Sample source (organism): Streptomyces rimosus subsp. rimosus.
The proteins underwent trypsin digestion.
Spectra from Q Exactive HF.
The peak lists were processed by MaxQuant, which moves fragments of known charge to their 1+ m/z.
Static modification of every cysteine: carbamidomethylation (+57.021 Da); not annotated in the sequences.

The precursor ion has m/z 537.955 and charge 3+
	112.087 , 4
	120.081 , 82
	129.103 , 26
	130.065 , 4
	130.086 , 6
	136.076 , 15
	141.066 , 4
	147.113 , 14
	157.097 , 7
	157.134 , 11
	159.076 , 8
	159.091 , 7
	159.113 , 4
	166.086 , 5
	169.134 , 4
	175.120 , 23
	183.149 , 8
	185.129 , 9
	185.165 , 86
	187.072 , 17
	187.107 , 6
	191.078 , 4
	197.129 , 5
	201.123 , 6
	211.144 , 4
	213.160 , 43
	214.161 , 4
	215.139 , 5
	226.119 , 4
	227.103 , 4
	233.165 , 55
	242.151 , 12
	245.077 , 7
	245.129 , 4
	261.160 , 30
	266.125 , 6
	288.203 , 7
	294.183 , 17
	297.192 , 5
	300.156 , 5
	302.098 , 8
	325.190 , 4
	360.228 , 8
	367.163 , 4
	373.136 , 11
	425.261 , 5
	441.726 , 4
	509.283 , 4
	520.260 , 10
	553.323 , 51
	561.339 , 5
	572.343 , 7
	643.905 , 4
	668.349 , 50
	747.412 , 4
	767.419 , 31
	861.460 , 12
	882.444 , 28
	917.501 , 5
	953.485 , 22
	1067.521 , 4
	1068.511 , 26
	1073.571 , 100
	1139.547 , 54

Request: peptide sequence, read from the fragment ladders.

Taking the precursor at m/z 537.955 with its charge of 3+, we get a neutral mass of 1610.843 Da.

y series read C-terminus first; origin at water plus a proton (19.018):
y1 175.120: +156.102 = R
y2 288.203: +113.083 = L/I
y3 425.261: +137.058 = H
y ion 553.323: +128.062 = a gap that fits Q, or A + G (order open)
y ion 668.349: +115.026 = D
y ion 767.419: +99.070 = V
y ion 882.444: +115.025 = D
y ion 953.485: +71.041 = A
y ion 1068.511: +115.026 = D
y ion 1139.547: +71.036 = A
From the final y ion to the full peptide (MH+): 472.30 = residues left unassigned

Starting from a proton (1.007), the b series reads from the N-terminus:
b2 213.160: +212.153 = a gap that fits L/I + V (order open)
b3 360.228: +147.068 = F

The complement of y 1139.547 lies 113.08 from b 360.228: L/I

Reading, N- to C-terminus: <212.153>FLADADVD<128.062>HLR (unresolved stretches are given as masses). L is written for L/I.

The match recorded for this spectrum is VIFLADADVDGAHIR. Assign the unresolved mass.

- VI: calculated 212.152, observed 212.153
- GA: calculated 128.059, observed 128.062
Its calculated mass is 1610.842 Da, and the precursor gives 1610.843.

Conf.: 99%
Annotation:
ion	m/z
imm. R-NH3	112.087
imm. F	120.081
int(LA-CO)	157.134
int(AD-CO)	159.076
y(1)	175.120
int(LA)	185.129
a(2)	185.165
int(AD)	187.072
b(2)	213.160
b(2) iso1	214.161
int(IF-CO)	233.165
int(IF)	261.160
int(GAH)	266.125
y(2)	288.203
int(LAD)	300.156
int(DAD)	302.098
b(3)	360.228
int(ADAD)	373.136
y(3)	425.261
y(8)(2+)	441.726
y(5)	553.323
y(6)	668.349
y(7)	767.419
y(8)	882.444
y(9)	953.485
y(10)	1068.511
y(11)	1139.547